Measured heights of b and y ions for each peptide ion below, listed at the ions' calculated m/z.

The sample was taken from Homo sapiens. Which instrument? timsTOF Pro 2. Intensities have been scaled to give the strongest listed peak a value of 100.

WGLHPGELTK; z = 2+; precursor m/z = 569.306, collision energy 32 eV
357.19 | 24 "b3"
361.24 | 15 "y3"
490.29 | 15 "y4"
494.25 | 68 "b4"
547.31 | 18 "y5"
644.36 | 100 "y6"
777.37 | 40 "b7"
781.42 | 7 "y7"
890.45 | 7 "b8"
894.50 | 19 "y8"
951.53 | 7 "y9"
991.50 | 7 "b9"

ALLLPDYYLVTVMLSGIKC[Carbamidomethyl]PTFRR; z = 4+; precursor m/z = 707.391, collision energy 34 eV
298.21 | 36 "b3"
482.76 | 46 "y7++"
567.81 | 44 "y9++"
611.33 | 36 "y10++"
667.87 | 51 "y11++"
733.39 | 100 "y12++"
782.93 | 39 "y13++"
833.45 | 37 "y14++"
836.42 | 27 "y6"
882.98 | 44 "y15++"
939.53 | 59 "y16++"
949.50 | 37 "b8"
1021.06 | 21 "y17++"
1077.60 | 34 "y8"
1102.59 | 33 "y18++"
1160.10 | 27 "y19++"
1161.66 | 10 "b10"
1208.63 | 21 "y20++"
1221.65 | 26 "y10"

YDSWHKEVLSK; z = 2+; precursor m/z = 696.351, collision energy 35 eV
234.14 | 73 "y2"
279.10 | 92 "b2"
347.23 | 38 "y3"
366.13 | 84 "b3"
575.34 | 100 "y5"
689.27 | 94 "b5"
703.43 | 81 "y6"
817.36 | 17 "b6"
840.49 | 79 "y7"
946.41 | 81 "b7"
1045.47 | 49 "b8"
1113.61 | 35 "y9"
1158.56 | 17 "b9"
1245.59 | 65 "b10"

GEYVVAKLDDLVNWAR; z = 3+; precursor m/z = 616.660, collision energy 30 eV
350.13 | 83 "b3"
432.24 | 85 "y3"
449.20 | 42 "b4"
546.28 | 94 "y4"
548.27 | 49 "b5"
615.34 | 47 "y10++"
645.35 | 55 "y5"
650.85 | 92 "y11++"
700.39 | 98 "y12++"
749.92 | 98 "y13++"
758.43 | 19 "y6"
831.45 | 28 "y14++"
873.46 | 42 "y7"
988.48 | 81 "y8"
1090.54 | 68 "b10"
1101.57 | 100 "y9"
1203.63 | 21 "b11"
1229.66 | 94 "y10"

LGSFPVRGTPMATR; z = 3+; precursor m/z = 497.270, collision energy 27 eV
276.17 | 20 "y2"
288.15 | 8 "y5++"
347.20 | 37 "y3"
445.24 | 21 "y8++"
478.24 | 38 "y4"
494.77 | 47 "y9++"
543.30 | 67 "y10++"
575.30 | 29 "y5"
607.82 | 38 "b12++"
616.83 | 66 "y11++"
658.34 | 22 "b13++"
660.35 | 42 "y12++"
688.86 | 100 "y13++"
733.37 | 21 "y7"
814.46 | 23 "b8"

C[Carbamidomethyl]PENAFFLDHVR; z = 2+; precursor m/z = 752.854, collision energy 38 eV
258.09 | 16 "b2"
274.19 | 33 "y2"
387.13 | 62 "b3"
411.25 | 84 "y3"
501.18 | 100 "b4"
526.27 | 51 "y4"
572.21 | 63 "b5"
639.36 | 97 "y5"
719.28 | 30 "b6"
786.43 | 78 "y6"
933.49 | 92 "y7"
1004.53 | 59 "y8"
1118.57 | 56 "y9"
1247.62 | 89 "y10"

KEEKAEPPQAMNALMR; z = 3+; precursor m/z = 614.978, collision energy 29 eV
387.19 | 12 "b3"
406.71 | 85 "b7++"
419.24 | 27 "y3"
455.24 | 60 "b8++"
490.28 | 14 "y4"
516.26 | 100 "y9++"
519.27 | 64 "b9++"
554.79 | 26 "b10++"
564.79 | 62 "y10++"
586.32 | 13 "b5"
604.32 | 24 "y5"
620.31 | 23 "b11++"
712.85 | 40 "b13++"
715.36 | 58 "b6"
728.87 | 37 "y13++"
735.36 | 29 "y6"
793.39 | 38 "y14++"
806.40 | 42 "y7"
812.41 | 23 "b7"
834.91 | 56 "b15++"
909.47 | 11 "b8"
934.46 | 48 "y8"
1031.51 | 11 "y9"
1037.53 | 25 "b9"
1108.56 | 26 "b10"

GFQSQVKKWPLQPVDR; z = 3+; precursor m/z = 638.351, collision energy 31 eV
333.16 | 100 "b3"
486.27 | 68 "y4"
505.77 | 74 "y8++"
545.30 | 30 "b9++"
548.25 | 70 "b5"
614.33 | 61 "y5"
683.40 | 54 "y11++"
714.39 | 14 "b12++"
727.41 | 47 "y6"
790.95 | 17 "y13++"
824.46 | 75 "y7"
1089.58 | 28 "b9"
1138.64 | 100 "y9"

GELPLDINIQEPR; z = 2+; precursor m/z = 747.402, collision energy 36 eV
272.17 | 43 "y2"
300.16 | 14 "b3"
397.21 | 69 "b4"
529.27 | 13 "y4"
642.36 | 100 "y5"
738.40 | 61 "b7"
756.40 | 65 "y6"
852.45 | 30 "b8"
869.48 | 31 "y7"
984.51 | 69 "y8"
1097.59 | 26 "y9"
1194.65 | 35 "y10"

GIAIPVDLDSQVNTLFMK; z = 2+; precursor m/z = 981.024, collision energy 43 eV
242.15 | 29 "b3"
355.23 | 100 "b4"
551.36 | 20 "b6"
779.47 | 10 "b8"
981.53 | 52 "b10"
1067.56 | 21 "y9"
1606.81 | 40 "y14"

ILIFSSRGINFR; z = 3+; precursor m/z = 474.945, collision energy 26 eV
468.75 | 55 "y8++"
542.29 | 87 "y9++"
549.31 | 40 "y4"
598.83 | 54 "y10++"
606.34 | 14 "y5"
655.37 | 40 "y11++"
762.44 | 100 "y6"

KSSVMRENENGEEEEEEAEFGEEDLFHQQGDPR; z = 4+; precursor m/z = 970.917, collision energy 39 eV
272.17 | 49 "y2"
572.28 | 100 "y5"
671.31 | 74 "y11++"
681.31 | 23 "b12++"
700.34 | 82 "y6"
810.35 | 18 "b14++"
939.39 | 89 "b16++"
1002.44 | 53 "y17++"
1003.92 | 77 "b17++"
1103.96 | 40 "b19++"
1177.49 | 44 "b20++"
1392.56 | 44 "b24++"